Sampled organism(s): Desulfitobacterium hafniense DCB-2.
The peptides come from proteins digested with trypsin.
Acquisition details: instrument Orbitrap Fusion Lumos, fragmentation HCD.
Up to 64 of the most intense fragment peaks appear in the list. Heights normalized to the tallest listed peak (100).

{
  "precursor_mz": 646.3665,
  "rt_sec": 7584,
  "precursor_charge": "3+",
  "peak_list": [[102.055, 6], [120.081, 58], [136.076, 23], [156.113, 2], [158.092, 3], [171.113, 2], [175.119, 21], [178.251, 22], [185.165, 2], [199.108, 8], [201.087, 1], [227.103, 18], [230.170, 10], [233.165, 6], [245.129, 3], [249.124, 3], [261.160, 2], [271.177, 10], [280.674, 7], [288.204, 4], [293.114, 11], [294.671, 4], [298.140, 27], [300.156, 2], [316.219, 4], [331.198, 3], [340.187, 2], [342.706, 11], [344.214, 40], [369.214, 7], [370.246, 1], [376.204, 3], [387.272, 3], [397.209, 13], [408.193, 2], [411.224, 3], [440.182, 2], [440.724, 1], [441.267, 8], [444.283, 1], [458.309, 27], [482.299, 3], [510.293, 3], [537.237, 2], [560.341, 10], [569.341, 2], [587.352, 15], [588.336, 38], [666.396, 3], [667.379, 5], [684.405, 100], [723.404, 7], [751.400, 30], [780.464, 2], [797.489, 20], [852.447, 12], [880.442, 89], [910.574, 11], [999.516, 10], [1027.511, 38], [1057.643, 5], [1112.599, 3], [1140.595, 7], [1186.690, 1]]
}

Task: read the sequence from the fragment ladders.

Precursor m/z 646.3665, charge 3+, neutral mass 1936.078 Da.

With water plus a proton (19.018) as the starting point, the y ladder from the C-terminus reads:
y1 175.119: +156.101 = R
y2 288.204: +113.085 = L/I
y3 387.272: +99.068 = V
y4 458.309: +71.037 = A
y5 587.352: +129.043 = E
y6 684.405: +97.053 = P
y7 797.489: +113.084 = L/I
y8 910.574: +113.085 = L/I
y9 1057.643: +147.069 = F
y10 1186.690: +129.047 = E
From: last y ion; to: whole peptide (MH+); difference: 750.39 = an unresolved gap

Take a proton (1.007) as the start and read the b series from the N-terminus:
b1 344.214: +343.207 = N with the terminal +229.16
b2 441.267: +97.053 = P
b3 588.336: +147.069 = F
b4 751.400: +163.064 = Y
b5 880.442: +129.042 = E
b6 1027.511: +147.069 = F
b7 1140.595: +113.084 = L/I

Peptide match (+229.16)-NPFYEFLLPEAVLR; calc. mass 1936.066 Da. These steps cannot tell L from I.

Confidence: near certain, 99%
Annotation: Imm-E = 102.055 | Imm-F = 120.081 | Imm-Y = 136.076 | y1-NH3 = 158.092 | int AV = 171.113 | y1 = 175.119 | int PE-CO = 199.108 | int EA = 201.087 | int PE = 227.103 | cleaved tag = 230.170 | int FL-CO = 233.165 | int PF = 245.129 | int FL = 261.160 | y2-NH3 = 271.177 | y2 = 288.204 | int YE = 293.114 | int PEA = 298.140 | int EAV = 300.156 | a1 = 316.219 | int LPE = 340.187 | y6²⁺ = 342.706 | b1 = 344.214 | y3-NH3 = 370.246 | y3 = 387.272 | int PEAV = 397.209 | int PFY = 408.193 | int LPEA = 411.224 | int FYE = 440.182 | b2 = 441.267 | y4 = 458.309 | int PEAVL = 510.293 | int PFYE = 537.237 | a3 = 560.341 | y5-H2O = 569.341 | y5 = 587.352 | b3 = 588.336 | y6-H2O = 666.396 | y6-NH3 = 667.379 | y6 = 684.405 | a4 = 723.404 | b4 = 751.400 | y7-NH3 = 780.464 | y7 = 797.489 | a5 = 852.447 | b5 = 880.442 | y8 = 910.574 | a6 = 999.516 | b6 = 1027.511 | y9 = 1057.643 | a7 = 1112.599 | b7 = 1140.595 | y10 = 1186.690